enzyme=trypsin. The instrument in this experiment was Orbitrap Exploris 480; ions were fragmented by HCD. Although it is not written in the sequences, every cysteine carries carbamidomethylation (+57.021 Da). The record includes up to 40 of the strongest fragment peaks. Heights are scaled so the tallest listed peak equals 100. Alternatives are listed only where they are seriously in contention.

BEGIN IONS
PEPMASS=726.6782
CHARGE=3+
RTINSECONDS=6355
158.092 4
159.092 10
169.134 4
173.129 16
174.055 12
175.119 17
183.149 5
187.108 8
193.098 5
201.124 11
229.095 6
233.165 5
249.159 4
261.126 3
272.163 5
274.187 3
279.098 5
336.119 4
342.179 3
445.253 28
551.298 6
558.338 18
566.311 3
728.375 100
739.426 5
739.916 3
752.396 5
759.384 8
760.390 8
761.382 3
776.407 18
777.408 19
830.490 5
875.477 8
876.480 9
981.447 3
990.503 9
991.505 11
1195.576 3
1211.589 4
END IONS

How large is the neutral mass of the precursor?
2177.013 Da; that is (m/z − 1.00728) times 3.

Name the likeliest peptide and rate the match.
SLAYM(ox)LSDAGYDVW(diox)LGNVR
Probability: 0.90
Not ruled out: none

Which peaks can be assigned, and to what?
158.092,y1-NH3+
159.092,immonium W
173.129,a2+
175.119,y1+
201.124,b2+
272.163,b3+
274.187,y2+
336.119,internal GYD
445.253,y4+
558.338,y5+
759.384,y6-NH3+
776.407,y6+
777.408,y6+ isotope
875.477,y7+
990.503,y8+

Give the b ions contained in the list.
b2 and b3.

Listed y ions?
y1, y2, y4, y5, y6, y7 and y8.

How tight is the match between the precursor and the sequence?
The m/z calculates to 726.6772, so the error is +1.3 ppm.